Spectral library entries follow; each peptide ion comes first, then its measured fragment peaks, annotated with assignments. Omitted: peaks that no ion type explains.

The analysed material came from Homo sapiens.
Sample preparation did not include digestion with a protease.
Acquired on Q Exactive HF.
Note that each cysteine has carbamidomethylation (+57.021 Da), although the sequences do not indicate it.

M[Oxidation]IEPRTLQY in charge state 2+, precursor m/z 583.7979
777.426	1.00 (y6)
233.132	0.76 (a2)
906.469	0.65 (y7)
182.082	0.34 (y1)
261.127	0.27 (b2)
390.170	0.24 (b3)
136.076	0.21 (immonium Y)
293.114	0.18 (y2-NH3)
86.097	0.16 (immonium L/I)
760.399	0.14 (y6-NH3)
326.171	0.12 (b3-CH4SO)
292.130	0.12 (y2-H2O)
84.045	0.12 (immonium E-H2O)
101.072	0.09 (immonium Q)
102.055	0.07 (immonium E)
197.128	0.07 (b2-CH4SO)
985.511	0.06 (b8)
889.443	0.04 (y7-NH3)
596.354	0.04 (int(PRTLQ))
888.457	0.03 (y7-H2O)
ID confidence: 0.99

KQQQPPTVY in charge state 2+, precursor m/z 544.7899
576.303	1.00 (y5)
182.081	0.98 (y1)
136.076	0.77 (immonium Y)
790.420	0.69 (b7-H2O)
513.278	0.61 (b4)
808.431	0.59 (b7)
907.497	0.39 (b8)
496.250	0.33 (b4-NH3)
278.150	0.27 (int(PPT-H2O))
84.081	0.22 (immonium K-NH3)
281.149	0.20 (y2)
395.229	0.17 (int(PPTV))
84.045	0.15 (immonium Q-NH3)
101.071	0.14 (immonium Q)
296.161	0.11 (int(PPT))
257.124	0.11 (int(QQ))
305.669	0.11 (b5++)
368.193	0.09 (b3-NH3)
889.490	0.08 (b8-H2O)
173.128	0.08 (int(TV-CO))
385.219	0.08 (b3)
610.330	0.07 (b5)
201.123	0.06 (int(TV))
240.134	0.06 (b2-NH3)
195.113	0.06 (int(PP))
ID confidence: 0.99

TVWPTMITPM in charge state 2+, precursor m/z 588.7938
247.111	1.00 (y2)
159.092	0.21 (immonium W)
173.129	0.15 (a2)
86.097	0.15 (immonium L/I)
348.159	0.10 (y3)
330.148	0.08 (y3-H2O)
443.232	0.08 (y4-H2O)
544.280	0.07 (int(PTMIT))
201.124	0.06 (b2)
199.108	0.05 (int(PT))
385.186	0.04 (int(WPT))
829.429	0.03 (b7)
104.053	0.02 (immonium M)
171.113	0.02 (int(PT-CO))
181.097	0.02 (int(PT-H2O))
387.203	0.02 (b3)
150.059	0.02 (y1)
716.343	0.02 (b6)
698.334	0.02 (b6-H2O)
811.415	0.02 (b7-H2O)
912.462	0.02 (b8-H2O)
772.370	0.02 (y7-H2O)
367.178	0.02 (int(WPT-H2O))
ID confidence: 0.99

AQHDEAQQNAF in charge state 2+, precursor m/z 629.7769
780.327	1.00 (b7)
908.385	0.81 (b8)
1093.457	0.61 (b10)
652.268	0.56 (b6)
1022.427	0.46 (b9)
581.232	0.39 (b5)
1005.396	0.38 (b9-NH3)
166.086	0.32 (y1)
120.081	0.29 (immonium F)
891.360	0.21 (b8-NH3)
237.124	0.19 (y2)
101.071	0.16 (immonium Q)
371.167	0.14 (int(QQN))
452.188	0.12 (b4)
110.072	0.12 (immonium H)
337.162	0.10 (b3)
200.104	0.08 (b2)
763.306	0.08 (b7-NH3)
314.146	0.07 (int(QNA))
ID confidence: 0.99